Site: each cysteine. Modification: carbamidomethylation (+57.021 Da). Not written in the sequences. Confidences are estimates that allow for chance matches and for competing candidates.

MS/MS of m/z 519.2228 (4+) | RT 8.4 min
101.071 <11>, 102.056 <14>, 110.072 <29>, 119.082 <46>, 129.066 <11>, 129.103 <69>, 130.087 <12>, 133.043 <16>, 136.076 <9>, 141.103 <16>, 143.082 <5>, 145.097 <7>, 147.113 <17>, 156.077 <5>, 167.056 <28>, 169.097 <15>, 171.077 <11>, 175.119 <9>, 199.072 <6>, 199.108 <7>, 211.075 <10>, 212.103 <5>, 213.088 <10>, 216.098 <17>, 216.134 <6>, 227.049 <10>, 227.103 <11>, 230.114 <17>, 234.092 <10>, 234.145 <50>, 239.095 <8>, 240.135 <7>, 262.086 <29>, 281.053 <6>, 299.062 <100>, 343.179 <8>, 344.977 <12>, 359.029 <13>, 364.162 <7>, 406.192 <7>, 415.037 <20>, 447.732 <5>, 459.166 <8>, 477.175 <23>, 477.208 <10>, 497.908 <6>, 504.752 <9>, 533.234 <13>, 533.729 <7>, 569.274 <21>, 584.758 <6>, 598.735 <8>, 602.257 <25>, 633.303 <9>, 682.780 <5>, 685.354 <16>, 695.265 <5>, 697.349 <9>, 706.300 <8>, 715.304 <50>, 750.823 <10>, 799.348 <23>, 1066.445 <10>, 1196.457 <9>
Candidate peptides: not identified
Measured neutral mass: 2072.862 Da

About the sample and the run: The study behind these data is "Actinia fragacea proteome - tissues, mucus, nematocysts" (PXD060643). Source organism: Actinia fragacea. Experimental condition: extract: SDT buffer protein extract, trypsin digest. Digestion protease: trypsin. Fragmentation was carried out by HCD, with Q Exactive HF as the instrument.